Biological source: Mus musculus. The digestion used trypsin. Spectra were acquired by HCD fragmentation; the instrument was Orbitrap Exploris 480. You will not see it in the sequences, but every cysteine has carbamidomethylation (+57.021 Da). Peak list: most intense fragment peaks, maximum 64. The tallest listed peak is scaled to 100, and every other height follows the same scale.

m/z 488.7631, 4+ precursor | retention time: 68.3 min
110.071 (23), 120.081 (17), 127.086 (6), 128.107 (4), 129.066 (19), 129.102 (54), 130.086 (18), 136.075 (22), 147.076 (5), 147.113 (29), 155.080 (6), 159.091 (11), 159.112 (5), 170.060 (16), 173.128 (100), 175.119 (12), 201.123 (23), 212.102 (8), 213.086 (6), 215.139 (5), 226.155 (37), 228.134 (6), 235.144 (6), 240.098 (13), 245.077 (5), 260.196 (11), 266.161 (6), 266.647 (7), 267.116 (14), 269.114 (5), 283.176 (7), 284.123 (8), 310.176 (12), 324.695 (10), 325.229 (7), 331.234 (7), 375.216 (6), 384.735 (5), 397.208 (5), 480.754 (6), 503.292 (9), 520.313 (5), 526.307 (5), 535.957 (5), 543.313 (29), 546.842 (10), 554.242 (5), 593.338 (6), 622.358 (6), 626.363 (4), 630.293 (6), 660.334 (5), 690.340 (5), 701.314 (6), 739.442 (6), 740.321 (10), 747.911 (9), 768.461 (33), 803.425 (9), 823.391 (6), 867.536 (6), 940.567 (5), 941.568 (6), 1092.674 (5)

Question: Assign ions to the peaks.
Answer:
- y_1 +K, 147.113
- y_2 +L, 260.196
- y_3 +A, 331.234
- y_5 +PD, 543.313
- y_7 +PK, 768.461
- y_7²⁺, 384.735
- y_8 +V, 867.536
- y_10 +PK, 1092.674
- y_10²⁺, 546.842
- y_14²⁺, 747.911
- b_2 +SL, 201.123
- y_1-H2O, 129.102
- y_1-NH3, 130.086
- y_15-NH3²⁺, 803.425
- a_2, 173.128
- int(PDA), 284.123
- int(PDAL), 397.208
- int(PKPDAL), 622.358

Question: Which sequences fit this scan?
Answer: SLEQGDETPKVPKPDALK
Assignment confidence: 0.99

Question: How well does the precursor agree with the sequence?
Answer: With a calculated m/z of 488.7638, the error comes to -1.5 ppm.